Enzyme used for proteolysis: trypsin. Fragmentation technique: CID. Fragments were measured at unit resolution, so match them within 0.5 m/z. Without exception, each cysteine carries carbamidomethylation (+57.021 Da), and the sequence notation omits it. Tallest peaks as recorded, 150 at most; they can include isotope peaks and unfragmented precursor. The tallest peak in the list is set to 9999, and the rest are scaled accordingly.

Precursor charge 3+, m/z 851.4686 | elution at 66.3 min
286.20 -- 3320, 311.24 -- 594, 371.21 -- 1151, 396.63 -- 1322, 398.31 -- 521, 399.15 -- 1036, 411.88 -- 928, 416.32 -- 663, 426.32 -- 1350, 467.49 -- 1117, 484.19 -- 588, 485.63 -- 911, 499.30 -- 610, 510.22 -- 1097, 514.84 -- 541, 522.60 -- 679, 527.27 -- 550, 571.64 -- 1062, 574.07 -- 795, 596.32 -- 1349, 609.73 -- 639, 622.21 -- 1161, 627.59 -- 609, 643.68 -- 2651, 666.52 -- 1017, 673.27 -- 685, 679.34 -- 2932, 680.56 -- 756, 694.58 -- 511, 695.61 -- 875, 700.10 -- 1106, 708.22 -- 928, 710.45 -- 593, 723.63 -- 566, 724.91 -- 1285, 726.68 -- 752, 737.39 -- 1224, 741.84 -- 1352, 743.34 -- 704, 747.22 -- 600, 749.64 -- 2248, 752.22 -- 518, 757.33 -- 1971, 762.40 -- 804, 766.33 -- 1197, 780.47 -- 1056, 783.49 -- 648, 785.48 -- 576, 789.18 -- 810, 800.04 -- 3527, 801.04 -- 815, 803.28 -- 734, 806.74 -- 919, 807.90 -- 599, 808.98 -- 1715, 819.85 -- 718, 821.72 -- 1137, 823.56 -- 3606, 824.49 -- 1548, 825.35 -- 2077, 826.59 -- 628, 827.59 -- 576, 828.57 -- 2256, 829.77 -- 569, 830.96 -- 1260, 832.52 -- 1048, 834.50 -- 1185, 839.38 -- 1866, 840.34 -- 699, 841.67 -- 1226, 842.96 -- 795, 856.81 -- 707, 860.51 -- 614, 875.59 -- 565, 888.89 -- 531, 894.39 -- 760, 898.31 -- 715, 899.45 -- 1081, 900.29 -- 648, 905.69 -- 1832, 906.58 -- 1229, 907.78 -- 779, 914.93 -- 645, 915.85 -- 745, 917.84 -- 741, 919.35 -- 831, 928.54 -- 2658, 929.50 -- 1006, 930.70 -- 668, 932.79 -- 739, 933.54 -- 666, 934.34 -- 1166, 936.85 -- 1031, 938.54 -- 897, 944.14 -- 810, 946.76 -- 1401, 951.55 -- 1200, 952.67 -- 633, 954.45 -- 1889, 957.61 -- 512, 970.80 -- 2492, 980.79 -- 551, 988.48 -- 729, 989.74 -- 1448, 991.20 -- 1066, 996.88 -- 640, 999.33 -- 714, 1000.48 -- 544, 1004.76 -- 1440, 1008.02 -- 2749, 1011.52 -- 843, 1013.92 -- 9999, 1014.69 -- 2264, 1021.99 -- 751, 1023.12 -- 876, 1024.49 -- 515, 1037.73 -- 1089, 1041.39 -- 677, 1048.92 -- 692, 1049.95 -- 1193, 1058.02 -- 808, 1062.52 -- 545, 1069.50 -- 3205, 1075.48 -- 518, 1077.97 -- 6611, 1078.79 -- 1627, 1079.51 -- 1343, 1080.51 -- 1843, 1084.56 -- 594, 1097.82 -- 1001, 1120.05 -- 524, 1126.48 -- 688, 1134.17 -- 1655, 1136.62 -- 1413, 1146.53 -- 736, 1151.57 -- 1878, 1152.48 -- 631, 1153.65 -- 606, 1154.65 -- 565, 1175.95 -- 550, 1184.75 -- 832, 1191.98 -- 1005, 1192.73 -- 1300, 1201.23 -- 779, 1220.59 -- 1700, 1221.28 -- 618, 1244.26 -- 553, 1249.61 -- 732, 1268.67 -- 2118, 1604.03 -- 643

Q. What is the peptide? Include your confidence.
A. IGDLQSQIVSLLK[Label:13C(6)]AEQGSGPVSGEK[Label:13C(6)]
Chance of being right: 99%

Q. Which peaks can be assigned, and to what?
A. b3 = 286.20, a4 = 371.21, b4 = 399.15, y4 = 426.32, b5-17 = 510.22, b5 = 527.27, b6-18 = 596.32, y6 = 622.21, y13^2 = 643.68, y7 = 679.34, y14^2 = 700.10, b14^2 = 737.39, y8 = 766.33, y16^2 = 800.04, y9 = 823.56, y9 iso1 = 824.49, b18-18^2 = 928.54, y10 = 951.55, y10 iso1 = 952.67, b9 = 954.45, y20^2 = 1013.92, b10-17 = 1024.49, y11-18 = 1062.52, y21^2 = 1077.97, y11 = 1080.51, y22^2 = 1134.17, y12 = 1151.57, y12 iso1 = 1152.48, y13-17 = 1268.67